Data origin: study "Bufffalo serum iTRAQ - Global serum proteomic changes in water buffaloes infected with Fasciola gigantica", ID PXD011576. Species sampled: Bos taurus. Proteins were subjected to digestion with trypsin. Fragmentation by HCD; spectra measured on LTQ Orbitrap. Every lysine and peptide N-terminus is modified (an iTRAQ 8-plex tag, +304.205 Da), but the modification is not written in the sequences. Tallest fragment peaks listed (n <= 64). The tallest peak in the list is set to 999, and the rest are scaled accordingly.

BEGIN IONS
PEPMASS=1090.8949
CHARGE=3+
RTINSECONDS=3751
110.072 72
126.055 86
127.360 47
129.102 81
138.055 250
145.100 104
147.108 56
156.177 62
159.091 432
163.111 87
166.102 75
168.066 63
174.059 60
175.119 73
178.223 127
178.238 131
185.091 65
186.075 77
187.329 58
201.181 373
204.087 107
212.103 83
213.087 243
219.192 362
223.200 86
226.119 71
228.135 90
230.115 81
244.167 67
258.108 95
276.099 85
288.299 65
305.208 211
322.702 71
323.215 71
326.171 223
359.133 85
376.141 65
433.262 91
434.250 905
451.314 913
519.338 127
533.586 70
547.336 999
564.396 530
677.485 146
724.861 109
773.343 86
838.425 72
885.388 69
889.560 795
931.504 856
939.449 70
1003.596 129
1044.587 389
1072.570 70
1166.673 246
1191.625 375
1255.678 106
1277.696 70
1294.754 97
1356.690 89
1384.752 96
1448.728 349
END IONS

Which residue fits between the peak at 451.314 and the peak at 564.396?
Here the gap is 113.082, a match for leucine or isoleucine (L/I) with its residue mass of 113.084.

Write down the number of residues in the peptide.
Number of residues: 23.

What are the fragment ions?
451.314 -> y1 +K, 564.396 -> y2 +I, 677.485 -> y3 +I, 889.560 -> y5 +PD, 1003.596 -> y6 +N, 1166.673 -> y7 +Y, 1294.754 -> y8 +Q, 434.250 -> b1 +E, 547.336 -> b2 +L, 931.504 -> b6, 1044.587 -> b7 +L, 1191.625 -> b8 +M(ox), 1448.728 -> b10 +QE, 1277.696 -> y8-NH3, 1255.678 -> b9-CH4SO, 519.338 -> a2, 185.091 -> internal PD-CO, 212.103 -> internal NP, 213.087 -> internal PD, 228.135 -> internal VQ, 230.115 -> internal QE-CO, 258.108 -> internal QE, 276.099 -> internal M(ox)Q, 326.171 -> internal PDI, 359.133 -> internal WGD, 159.091 -> imm. W

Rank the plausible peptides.
- ELPTADLM(ox)QEWGDAVQYNPDIIK [0.99]

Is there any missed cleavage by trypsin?
It has none.

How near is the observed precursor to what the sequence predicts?
With a calculated m/z of 1090.8986, the error comes to -3.4 ppm.

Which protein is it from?
Complement component C8 beta chain (C8B, F1N102), residues 442 to 464.

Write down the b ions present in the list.
b1, b2, b6, b7, b8 and b10.